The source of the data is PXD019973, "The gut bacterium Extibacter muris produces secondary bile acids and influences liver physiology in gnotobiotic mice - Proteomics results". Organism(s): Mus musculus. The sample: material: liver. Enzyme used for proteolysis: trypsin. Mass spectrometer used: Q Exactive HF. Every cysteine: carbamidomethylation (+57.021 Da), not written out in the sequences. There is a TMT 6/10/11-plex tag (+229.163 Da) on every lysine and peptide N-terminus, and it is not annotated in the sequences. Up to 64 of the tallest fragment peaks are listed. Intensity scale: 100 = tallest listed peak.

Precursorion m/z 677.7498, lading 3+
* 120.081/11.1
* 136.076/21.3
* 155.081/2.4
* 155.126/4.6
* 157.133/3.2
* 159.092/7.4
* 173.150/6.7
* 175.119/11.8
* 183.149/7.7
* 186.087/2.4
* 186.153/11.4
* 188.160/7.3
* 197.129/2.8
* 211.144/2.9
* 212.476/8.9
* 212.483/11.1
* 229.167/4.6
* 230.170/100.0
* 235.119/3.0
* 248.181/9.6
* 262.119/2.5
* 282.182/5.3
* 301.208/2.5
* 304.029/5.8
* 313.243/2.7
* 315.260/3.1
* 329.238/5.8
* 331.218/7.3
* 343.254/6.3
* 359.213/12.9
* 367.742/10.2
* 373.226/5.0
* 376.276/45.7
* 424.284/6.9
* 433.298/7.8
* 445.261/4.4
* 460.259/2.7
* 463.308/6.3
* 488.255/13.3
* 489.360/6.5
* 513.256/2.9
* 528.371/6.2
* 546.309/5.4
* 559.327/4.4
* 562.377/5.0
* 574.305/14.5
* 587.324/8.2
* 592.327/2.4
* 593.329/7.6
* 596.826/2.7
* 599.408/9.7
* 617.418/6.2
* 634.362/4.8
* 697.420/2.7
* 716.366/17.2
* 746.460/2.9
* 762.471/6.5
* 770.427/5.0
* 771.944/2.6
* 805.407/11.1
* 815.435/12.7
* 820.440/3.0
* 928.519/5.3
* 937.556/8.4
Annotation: 376.276 is y1 +K | 489.360 is y2 +I | 617.418 is y3 +Q | 746.460 is y4 +E | 359.213 is b1 +E | 488.255 is b2 +E | 587.324 is b3 +V | 716.366 is b4 +E | 815.435 is b5 +V | 928.519 is b6 +L | 771.944 is b9(2+) +KEQ | 599.408 is y3-18 | 331.218 is a1 | 460.259 is a2 | 559.327 is a3 | 230.170 is intact tag
Interpretation: EEVEVLKEQIK
Estimated confidence: near certain, 99%
Molecular formula: C83[13C]12H162N17[15N]3O27 | Calculated mass: 2030.2232 Da | Backbone bonds with an ion: 10 of 10 | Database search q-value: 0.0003